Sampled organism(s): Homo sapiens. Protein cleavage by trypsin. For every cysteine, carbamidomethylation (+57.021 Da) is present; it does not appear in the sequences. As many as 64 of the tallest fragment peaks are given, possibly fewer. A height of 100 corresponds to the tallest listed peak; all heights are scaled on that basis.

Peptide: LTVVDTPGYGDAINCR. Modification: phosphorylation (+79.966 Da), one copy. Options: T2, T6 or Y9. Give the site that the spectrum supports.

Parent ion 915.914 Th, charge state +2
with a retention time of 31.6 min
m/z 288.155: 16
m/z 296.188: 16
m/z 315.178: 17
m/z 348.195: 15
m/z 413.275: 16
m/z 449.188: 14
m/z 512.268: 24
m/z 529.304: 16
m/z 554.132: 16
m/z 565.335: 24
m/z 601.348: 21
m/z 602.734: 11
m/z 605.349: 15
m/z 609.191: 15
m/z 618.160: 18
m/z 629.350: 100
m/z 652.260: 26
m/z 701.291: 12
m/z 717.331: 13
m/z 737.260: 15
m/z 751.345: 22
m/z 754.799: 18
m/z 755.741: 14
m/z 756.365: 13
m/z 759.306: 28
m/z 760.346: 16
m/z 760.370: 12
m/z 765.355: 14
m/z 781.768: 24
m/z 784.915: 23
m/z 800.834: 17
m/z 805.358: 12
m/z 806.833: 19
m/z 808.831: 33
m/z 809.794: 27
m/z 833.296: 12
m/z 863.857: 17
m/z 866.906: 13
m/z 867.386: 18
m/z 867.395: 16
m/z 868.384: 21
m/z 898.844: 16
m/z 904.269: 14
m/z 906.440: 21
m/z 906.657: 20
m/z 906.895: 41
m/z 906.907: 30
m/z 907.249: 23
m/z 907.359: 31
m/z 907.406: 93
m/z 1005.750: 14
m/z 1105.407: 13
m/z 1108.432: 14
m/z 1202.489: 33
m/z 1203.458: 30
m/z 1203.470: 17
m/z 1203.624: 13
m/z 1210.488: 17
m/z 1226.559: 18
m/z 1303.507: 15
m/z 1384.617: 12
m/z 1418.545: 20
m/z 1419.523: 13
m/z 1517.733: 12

The modification must be on Y9, not on T6, to fit b6 at 629.350 and y9 at 1105.407. On the basis of b6 at 629.350, y13^2 at 759.306 and y14^2 at 808.831, the site that fits is Y9, not T2. The location is Y9: LTVVDTPGY[Phospho]GDAINCR.

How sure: secure, 99%
Peak labels: 449.19 is y3, 805.36 is y7, 1105.41 is y9, 1303.51 is y11, 652.26 is y11^2, 1418.55 is y12, 759.31 is y13^2, 808.83 is y14^2, 413.28 is b4, 629.35 is b6, 866.91 is precursor-H3PO4^2, 906.91 is precursor-H2O^2, 907.41 is precursor-NH3^2